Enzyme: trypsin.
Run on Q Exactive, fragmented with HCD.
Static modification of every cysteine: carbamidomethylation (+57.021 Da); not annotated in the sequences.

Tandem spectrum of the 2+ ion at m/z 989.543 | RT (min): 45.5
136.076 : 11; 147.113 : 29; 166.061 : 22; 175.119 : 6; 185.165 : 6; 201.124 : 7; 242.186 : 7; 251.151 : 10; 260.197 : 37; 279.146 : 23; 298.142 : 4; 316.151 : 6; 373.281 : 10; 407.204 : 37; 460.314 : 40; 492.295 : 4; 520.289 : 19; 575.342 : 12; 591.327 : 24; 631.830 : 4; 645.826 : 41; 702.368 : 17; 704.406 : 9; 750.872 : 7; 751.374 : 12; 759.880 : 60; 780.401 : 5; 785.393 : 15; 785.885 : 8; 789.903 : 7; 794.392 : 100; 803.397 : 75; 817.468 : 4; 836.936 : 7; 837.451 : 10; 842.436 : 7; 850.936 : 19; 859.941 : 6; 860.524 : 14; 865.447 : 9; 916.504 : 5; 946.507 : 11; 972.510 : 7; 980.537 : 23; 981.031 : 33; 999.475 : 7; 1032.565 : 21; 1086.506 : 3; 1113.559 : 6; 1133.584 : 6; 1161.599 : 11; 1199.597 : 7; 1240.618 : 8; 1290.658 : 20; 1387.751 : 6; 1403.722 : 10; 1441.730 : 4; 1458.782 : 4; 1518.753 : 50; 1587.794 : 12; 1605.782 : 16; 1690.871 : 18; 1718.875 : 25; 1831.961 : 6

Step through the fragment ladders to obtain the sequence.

Taking the precursor at m/z 989.543 with its charge of 2+, we get a neutral mass of 1977.071 Da.

The y series goes from the C-terminus, and its starting value is water plus a proton (19.018):
y1 147.113: +128.095 = K
y2 260.197: +113.084 = L/I
y3 373.281: +113.084 = L/I
y4 460.314: +87.033 = S
y5 575.342: +115.028 = D
y7 817.468: +242.126 = perhaps E + L/I, or K + N (order unknown)
y8 946.507: +129.039 = E
y? 1387.751: +441.244 = an unassigned stretch
y? 1458.782: +71.031 = A
How far from the last y ion to MH+? 519.30 = an unassigned stretch

Take a proton (1.007) as the start and read the b series from the N-terminus:
b1 166.061: +165.054 = H with the terminal +27.99
b2 279.146: +113.085 = L/I
b3 407.204: +128.058 = Q
b4 520.289: +113.085 = L/I
b5 591.327: +71.038 = A
b6 704.406: +113.079 = L/I
b? 1032.565: +328.159 = an unassigned stretch
b? 1161.599: +129.034 = E
b? 1403.722: +242.123 = perhaps E + L/I, or K + N (order unknown)
b? 1518.753: +115.031 = D
b? 1605.782: +87.029 = S
b? 1718.875: +113.093 = L/I
b? 1831.961: +113.086 = L/I
(MH+ - H2O) less the final b ion: 128.11 = K

That gives [Formyl]-HLQLAL(328.159 Da)E(242.123 Da)DSLLK; these steps do not settle the rest. Read L as L or I.

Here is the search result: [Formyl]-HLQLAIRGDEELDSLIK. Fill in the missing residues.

RGD accounts for the 328.159 gap (calc. 328.150).
EL accounts for the 242.123 gap (calc. 242.127).
The peptide's calculated mass is 1977.053 Da.

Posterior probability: 90%
What each peak is:
| m/z | ion |
|---|---|
| 147.11 | y1+ |
| 166.06 | b1+ |
| 201.12 | int. SL |
| 242.19 | y2-H2O+ |
| 251.15 | a2+ |
| 260.20 | y2+ |
| 279.15 | b2+ |
| 298.14 | int. LDS-H2O |
| 316.15 | int. LDS |
| 373.28 | y3+ |
| 407.20 | b3+ |
| 460.31 | y4+ |
| 492.30 | a4+ |
| 520.29 | b4+ |
| 575.34 | y5+ |
| 591.33 | b5+ |
| 645.83 | b11++ |
| 702.37 | b12++ |
| 704.41 | b6+ |
| 750.87 | b13-H2O++ |
| 751.37 | b13-NH3++ |
| 759.88 | b13++ |
| 794.39 | b14-H2O++ |
| 803.40 | b14++ |
| 817.47 | y7+ |
| 850.94 | b15-H2O++ |
| 859.94 | b15++ |
| 946.51 | y8+ |
| 980.54 | precursor-H2O++ |
| 981.03 | precursor-NH3++ |
| 1032.57 | b9+ |
| 1161.60 | b10+ |
| 1387.75 | y12+ |
| 1403.72 | b12+ |
| 1458.78 | y13+ |
| 1518.75 | b13+ |
| 1605.78 | b14+ |
| 1690.87 | a15+ |
| 1718.88 | b15+ |
| 1831.96 | b16+ |